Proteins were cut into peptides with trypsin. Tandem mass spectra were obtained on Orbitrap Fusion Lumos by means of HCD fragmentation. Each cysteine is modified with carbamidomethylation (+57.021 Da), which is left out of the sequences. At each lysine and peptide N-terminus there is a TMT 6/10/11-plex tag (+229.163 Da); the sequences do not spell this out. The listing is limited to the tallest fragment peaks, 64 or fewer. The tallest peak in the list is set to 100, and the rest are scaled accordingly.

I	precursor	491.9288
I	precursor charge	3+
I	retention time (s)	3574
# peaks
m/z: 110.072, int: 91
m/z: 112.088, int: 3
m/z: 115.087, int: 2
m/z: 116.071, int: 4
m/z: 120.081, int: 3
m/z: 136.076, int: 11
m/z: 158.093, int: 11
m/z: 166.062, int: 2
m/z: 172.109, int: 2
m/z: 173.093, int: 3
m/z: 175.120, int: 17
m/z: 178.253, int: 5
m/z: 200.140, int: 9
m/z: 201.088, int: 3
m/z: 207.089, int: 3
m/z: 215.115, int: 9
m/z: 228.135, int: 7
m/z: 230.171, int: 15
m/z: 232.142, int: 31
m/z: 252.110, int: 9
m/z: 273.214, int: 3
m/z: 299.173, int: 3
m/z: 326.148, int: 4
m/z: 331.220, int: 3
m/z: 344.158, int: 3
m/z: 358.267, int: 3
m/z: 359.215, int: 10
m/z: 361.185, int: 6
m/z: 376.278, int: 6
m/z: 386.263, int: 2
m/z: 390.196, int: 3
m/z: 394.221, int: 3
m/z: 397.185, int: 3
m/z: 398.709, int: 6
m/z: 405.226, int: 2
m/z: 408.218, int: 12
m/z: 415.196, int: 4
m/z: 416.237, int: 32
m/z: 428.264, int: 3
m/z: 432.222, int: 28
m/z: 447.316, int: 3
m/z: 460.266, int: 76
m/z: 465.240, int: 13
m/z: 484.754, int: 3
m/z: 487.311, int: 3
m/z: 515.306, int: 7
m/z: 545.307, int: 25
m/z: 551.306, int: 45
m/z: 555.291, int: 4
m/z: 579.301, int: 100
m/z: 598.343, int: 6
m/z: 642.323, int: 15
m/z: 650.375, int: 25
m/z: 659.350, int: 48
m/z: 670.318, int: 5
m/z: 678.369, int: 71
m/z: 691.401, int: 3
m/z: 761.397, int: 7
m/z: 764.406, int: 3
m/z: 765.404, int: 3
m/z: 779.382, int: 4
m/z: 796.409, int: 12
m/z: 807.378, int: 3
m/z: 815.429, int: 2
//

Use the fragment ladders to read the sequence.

The precursor's neutral mass is 1472.765 Da, given m/z 491.9288 and charge 3+.

For the y series, read from the C-terminus and start from water plus a proton (19.018):
y1 175.120: +156.102 = R
y2 232.142: +57.022 = G
y3 361.185: +129.043 = E
y4 432.222: +71.037 = A
y5 545.307: +113.085 = L/I
y6 659.350: +114.043 = N
y7 796.409: +137.059 = H
End of the y ladder to MH+: 677.36 = a gap, not read here

b series from the N-terminal end, starting value H+ (1.007):
b1 359.215: +358.208 = E with the terminal +229.16
b2 416.237: +57.022 = G
b3 579.301: +163.064 = Y
b4 678.369: +99.068 = V
b5 815.429: +137.060 = H

EGYVHNIAEGR matches; calculated mass 1472.757 Da. The masses do not tell L from I, so that choice is not read from the ladders.

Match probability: 99%
Ion assignments:
ion	m/z
Imm-H	110.072
Imm-R-NH3	112.088
Imm-Y	136.076
y1-NH3	158.093
int(AE-CO)	173.093
y1	175.120
int(NI-CO)	200.140
int(AE)	201.088
y2-NH3	215.115
int(NI)	228.135
intact tag	230.171
y2	232.142
int(HN)	252.110
int(NIA)	299.173
a1	331.220
y3-NH3	344.158
b1	359.215
y3	361.185
y7-NH3(2+)	390.196
y7(2+)	398.709
b5(2+)	408.218
y4-NH3	415.196
b2	416.237
y4	432.222
b6(2+)	465.240
y5	545.307
a3	551.306
b3	579.301
y6-NH3	642.323
a4	650.375
y6	659.350
b4	678.369
y7-NH3	779.382
y7	796.409
b5	815.429